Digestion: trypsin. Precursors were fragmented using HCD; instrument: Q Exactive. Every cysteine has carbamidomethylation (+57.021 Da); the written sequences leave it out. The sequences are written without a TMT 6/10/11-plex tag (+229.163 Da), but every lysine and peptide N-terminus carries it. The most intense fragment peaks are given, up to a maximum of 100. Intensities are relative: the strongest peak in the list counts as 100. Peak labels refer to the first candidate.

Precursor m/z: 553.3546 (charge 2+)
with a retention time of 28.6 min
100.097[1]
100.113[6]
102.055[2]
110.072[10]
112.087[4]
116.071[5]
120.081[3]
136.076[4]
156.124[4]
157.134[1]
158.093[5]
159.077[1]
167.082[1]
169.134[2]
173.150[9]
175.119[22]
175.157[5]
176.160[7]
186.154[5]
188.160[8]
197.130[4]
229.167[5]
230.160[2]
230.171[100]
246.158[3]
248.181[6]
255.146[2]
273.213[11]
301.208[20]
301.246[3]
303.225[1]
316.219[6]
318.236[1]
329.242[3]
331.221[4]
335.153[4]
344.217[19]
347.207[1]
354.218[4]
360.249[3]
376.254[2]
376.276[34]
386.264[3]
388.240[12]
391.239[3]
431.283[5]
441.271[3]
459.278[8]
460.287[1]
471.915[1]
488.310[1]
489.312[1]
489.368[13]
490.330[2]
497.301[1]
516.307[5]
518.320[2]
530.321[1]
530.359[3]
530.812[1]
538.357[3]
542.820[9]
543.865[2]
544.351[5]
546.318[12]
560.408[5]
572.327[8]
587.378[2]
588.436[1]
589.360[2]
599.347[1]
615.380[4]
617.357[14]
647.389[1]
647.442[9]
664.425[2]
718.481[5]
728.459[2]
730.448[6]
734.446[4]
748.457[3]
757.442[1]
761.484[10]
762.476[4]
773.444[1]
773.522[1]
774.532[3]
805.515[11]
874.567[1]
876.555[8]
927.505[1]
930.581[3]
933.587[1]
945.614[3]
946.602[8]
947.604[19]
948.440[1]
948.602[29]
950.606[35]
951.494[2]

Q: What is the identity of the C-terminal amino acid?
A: Lysine, written K.

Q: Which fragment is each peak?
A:
| m/z | ion |
|---|---|
| 273.213 | a(1) |
| 301.208 | b(1) |
| 360.249 | a(2) |
| 376.276 | y(1) |
| 388.240 | b(2) |
| 431.283 | a(3) |
| 441.271 | b(3)-H2O |
| 459.278 | b(3) |
| 489.368 | y(2) |
| 518.320 | a(4) |
| 544.351 | prec-H2O++ |
| 546.318 | b(4) |
| 560.408 | y(3) |
| 589.360 | a(5) |
| 599.347 | b(5)-H2O |
| 617.357 | b(5) |
| 647.442 | y(4) |
| 718.481 | y(5) |
| 730.448 | b(6) |
| 805.515 | y(6) |

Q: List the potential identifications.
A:
- ASASALK (0.98)

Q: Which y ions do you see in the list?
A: y1, y2, y3, y4, y5 and y6.

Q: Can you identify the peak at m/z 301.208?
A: That's b(1) at m/z 301.208, in other words the first residue (A), charge 1+.

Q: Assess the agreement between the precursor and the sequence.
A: theoretical_mz=553.3527; error=+3.4 ppm.